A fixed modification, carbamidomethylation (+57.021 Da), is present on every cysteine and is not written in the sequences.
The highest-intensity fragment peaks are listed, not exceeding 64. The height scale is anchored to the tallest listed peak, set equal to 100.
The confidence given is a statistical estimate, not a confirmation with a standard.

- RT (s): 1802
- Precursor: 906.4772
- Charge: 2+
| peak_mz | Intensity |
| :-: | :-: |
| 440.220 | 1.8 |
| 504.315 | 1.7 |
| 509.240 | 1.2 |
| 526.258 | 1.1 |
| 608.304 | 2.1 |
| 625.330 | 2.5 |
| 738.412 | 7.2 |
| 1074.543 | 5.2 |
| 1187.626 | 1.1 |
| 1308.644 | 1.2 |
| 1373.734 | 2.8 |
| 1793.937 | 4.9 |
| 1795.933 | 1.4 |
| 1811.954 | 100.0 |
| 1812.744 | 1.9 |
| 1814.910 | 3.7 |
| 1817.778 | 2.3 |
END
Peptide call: QT(-18.01)QVSVLPEGGETPLFK 30% / QTQVS(-18.01)VLPEGGETPLFK 5%
These differ only in where the modification sits.
Observed mass: 1810.940 Da
Peak labels, taking the likeliest candidate:
y4	504.315
b5-17	509.240
b5	526.258
b6-17	608.304
b6	625.330
b7	738.412
y10	1074.543
y11	1187.626
b13	1308.644
y13	1373.734
parent	1811.954

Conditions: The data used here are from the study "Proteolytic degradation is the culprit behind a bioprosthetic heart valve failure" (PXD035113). Biological source: Homo sapiens. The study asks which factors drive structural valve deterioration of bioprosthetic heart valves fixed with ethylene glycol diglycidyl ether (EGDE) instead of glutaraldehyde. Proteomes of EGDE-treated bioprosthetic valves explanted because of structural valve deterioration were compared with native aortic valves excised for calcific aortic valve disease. Digestion enzyme: trypsin. Instrument = maXis.